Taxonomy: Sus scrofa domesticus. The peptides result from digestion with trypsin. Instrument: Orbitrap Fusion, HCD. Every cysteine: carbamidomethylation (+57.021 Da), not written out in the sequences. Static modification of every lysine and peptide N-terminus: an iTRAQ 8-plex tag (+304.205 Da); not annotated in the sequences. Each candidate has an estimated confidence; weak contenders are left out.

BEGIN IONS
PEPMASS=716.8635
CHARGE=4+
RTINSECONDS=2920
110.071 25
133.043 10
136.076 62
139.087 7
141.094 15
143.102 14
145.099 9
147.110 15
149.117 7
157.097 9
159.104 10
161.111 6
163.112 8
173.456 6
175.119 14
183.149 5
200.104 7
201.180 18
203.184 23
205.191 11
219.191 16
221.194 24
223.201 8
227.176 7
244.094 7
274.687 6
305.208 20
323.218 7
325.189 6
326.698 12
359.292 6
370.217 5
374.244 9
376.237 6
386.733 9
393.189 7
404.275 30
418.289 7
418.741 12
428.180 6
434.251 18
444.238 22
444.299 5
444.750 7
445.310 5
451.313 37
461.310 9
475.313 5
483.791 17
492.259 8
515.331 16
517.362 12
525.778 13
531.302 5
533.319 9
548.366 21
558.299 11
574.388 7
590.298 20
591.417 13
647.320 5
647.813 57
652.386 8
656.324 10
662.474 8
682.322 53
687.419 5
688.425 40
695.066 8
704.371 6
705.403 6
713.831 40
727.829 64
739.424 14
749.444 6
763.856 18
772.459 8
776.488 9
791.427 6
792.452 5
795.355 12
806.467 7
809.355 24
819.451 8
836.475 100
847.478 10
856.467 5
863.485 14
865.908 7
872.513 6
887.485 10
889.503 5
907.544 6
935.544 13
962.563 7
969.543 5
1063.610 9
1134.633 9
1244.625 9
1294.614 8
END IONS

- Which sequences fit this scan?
  RPVDDYEN(deam)CYLAQVPSHAVVAR
Match confidence: 0.99
Next best: none in contention

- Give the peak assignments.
  imm. H at 110.071, imm. C(cam) at 133.043, imm. Y at 136.076, y1 at 175.119, QVP internal at 325.189, y6 2+ at 326.698, y7 2+ at 370.217, b4 2+ at 386.733, PSHA internal at 393.189, y8 2+ at 418.741, y4 at 444.299, b1 at 461.310, PSHAV internal at 492.259, y5 at 515.331, b6 2+ at 525.778, b7 2+ at 590.298, b8 2+ at 647.813, y6 at 652.386, b9 2+ at 727.829, y7 at 739.424, b4 at 772.459, b10 2+ at 809.355, y8-NH3 at 819.451, y8 at 836.475, b11 2+ at 865.908, b5 at 887.485, y9 at 935.544, y10 at 1063.610, y11 at 1134.633, b8 at 1294.614